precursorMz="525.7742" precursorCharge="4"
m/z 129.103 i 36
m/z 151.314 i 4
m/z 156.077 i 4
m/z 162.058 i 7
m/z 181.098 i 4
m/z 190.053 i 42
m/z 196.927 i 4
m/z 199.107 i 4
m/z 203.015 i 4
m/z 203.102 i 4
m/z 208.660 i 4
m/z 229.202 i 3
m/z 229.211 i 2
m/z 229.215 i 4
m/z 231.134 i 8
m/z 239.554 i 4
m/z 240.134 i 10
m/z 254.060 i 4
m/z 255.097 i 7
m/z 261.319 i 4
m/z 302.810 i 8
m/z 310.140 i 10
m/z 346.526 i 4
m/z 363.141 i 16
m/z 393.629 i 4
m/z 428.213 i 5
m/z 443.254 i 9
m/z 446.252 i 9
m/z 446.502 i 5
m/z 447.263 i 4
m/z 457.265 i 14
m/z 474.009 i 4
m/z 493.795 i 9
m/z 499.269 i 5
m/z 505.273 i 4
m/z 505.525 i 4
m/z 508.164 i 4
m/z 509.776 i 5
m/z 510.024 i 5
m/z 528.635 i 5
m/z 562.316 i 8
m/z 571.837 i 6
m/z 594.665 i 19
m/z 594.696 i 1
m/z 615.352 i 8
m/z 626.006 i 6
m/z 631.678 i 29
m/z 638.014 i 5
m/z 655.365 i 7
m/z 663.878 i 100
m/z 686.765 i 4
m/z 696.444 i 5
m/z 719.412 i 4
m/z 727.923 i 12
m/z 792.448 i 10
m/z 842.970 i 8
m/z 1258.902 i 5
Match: (ac)-M(ox)EPTEKPSTKPSSRTLPR (near certain)
Molecular formula: C88H150N26O31S
Share of listed intensity explained: 55%
Bonds covered: 9 of 17
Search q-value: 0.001
Measured neutral mass: 2099.068 Da
Residues whose order the peaks leave open: T9-K10, P11-R18
Matched peaks:
m/z 129.103 i 36 ion unassigned
m/z 151.314 i 4 ion unassigned
m/z 156.077 i 4 ion unassigned
m/z 162.058 i 7 ion a1
m/z 181.098 i 4 ion internal PT-H2O
m/z 190.053 i 42 ion b1
m/z 196.927 i 4 ion unassigned
m/z 199.107 i 4 ion internal PT
m/z 203.015 i 4 ion unassigned
m/z 203.102 i 4 ion unassigned
m/z 208.660 i 4 ion unassigned
m/z 229.202 i 3 ion unassigned
m/z 229.211 i 2 ion unassigned
m/z 229.215 i 4 ion unassigned
m/z 231.134 i 8 ion unassigned
m/z 239.554 i 4 ion unassigned
m/z 240.134 i 10 ion unassigned
m/z 254.060 i 4 ion unassigned
m/z 255.097 i 7 ion b2-CH4SO
m/z 261.319 i 4 ion unassigned
m/z 302.810 i 8 ion unassigned
m/z 310.140 i 10 ion unassigned
m/z 346.526 i 4 ion unassigned
m/z 363.141 i 16 ion unassigned
m/z 393.629 i 4 ion unassigned
m/z 428.213 i 5 ion unassigned
m/z 443.254 i 9 ion unassigned
m/z 446.252 i 9 ion y16⁴⁺
m/z 446.502 i 5 ion y16⁴⁺ M+1
m/z 447.263 i 4 ion unassigned
m/z 457.265 i 14 ion y8²⁺
m/z 474.009 i 4 ion unassigned
m/z 493.795 i 9 ion unassigned
m/z 499.269 i 5 ion unassigned
m/z 505.273 i 4 ion unassigned
m/z 505.525 i 4 ion unassigned
m/z 508.164 i 4 ion unassigned
m/z 509.776 i 5 ion precursor-CH4SO⁴⁺
m/z 510.024 i 5 ion precursor-CH4SO⁴⁺ M+1
m/z 528.635 i 5 ion y14³⁺
m/z 562.316 i 8 ion y15³⁺
m/z 571.837 i 6 ion y10²⁺
m/z 594.665 i 19 ion y16³⁺
m/z 594.696 i 1 ion unassigned
m/z 615.352 i 8 ion y11²⁺
m/z 626.006 i 6 ion unassigned
m/z 631.678 i 29 ion unassigned
m/z 638.014 i 5 ion unassigned
m/z 655.365 i 7 ion y12-NH3²⁺
m/z 663.878 i 100 ion y12²⁺
m/z 686.765 i 4 ion unassigned
m/z 696.444 i 5 ion unassigned
m/z 719.412 i 4 ion y13-NH3²⁺
m/z 727.923 i 12 ion y13²⁺
m/z 792.448 i 10 ion y14²⁺
m/z 842.970 i 8 ion y15²⁺
m/z 1258.902 i 5 ion unassigned

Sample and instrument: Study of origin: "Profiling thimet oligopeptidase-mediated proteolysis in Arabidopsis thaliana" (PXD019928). Taxonomy: Arabidopsis thaliana. Conditions of this sample: strain: Col-0; material: leaf (rosette); time: 6 weeks; extract: TCA/acetone extract, SCX peptide enrichment. Enzymatic digestion was performed using trypsin. These spectra were measured on Q Exactive HF-X.